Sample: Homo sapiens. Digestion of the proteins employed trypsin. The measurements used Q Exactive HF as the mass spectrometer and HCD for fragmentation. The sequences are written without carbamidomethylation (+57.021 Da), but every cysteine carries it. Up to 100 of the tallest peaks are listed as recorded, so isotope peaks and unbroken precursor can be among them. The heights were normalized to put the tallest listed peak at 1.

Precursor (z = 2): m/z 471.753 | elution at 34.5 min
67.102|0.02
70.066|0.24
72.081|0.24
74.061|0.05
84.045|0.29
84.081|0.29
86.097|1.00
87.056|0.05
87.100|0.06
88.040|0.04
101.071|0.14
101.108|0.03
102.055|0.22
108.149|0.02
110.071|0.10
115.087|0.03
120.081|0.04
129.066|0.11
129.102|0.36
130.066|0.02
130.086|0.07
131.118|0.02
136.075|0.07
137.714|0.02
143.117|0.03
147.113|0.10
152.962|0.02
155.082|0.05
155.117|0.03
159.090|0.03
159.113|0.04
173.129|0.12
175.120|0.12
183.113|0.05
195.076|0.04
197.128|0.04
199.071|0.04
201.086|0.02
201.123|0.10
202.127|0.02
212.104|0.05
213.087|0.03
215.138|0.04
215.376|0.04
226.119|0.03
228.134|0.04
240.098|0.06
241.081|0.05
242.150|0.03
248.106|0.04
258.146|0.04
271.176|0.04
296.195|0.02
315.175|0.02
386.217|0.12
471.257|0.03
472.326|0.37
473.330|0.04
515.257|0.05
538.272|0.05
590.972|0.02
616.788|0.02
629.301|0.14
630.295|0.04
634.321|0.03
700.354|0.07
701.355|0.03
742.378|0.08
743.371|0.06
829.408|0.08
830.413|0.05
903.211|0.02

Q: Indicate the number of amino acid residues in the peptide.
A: Peptide length = 8 residues.

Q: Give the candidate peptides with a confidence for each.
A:
* LSLNEPNR | 99%

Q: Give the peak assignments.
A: 70.066 immonium P, 84.045 immonium E-18, 86.097 immonium L/I, 87.056 immonium N, 87.100 immonium L/I isotope, 102.055 immonium E, 173.129 a(2), 175.120 y(1), 183.113 b(2)-18, 201.123 b(2), 202.127 b(2) isotope, 296.195 b(3)-18, 386.217 y(3), 515.257 y(4), 629.301 y(5), 742.378 y(6), 829.408 y(7), 830.413 y(7) isotope

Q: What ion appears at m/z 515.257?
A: m/z 515.257 represents y(4), namely the last 4 residues (EPNR), charge 1+.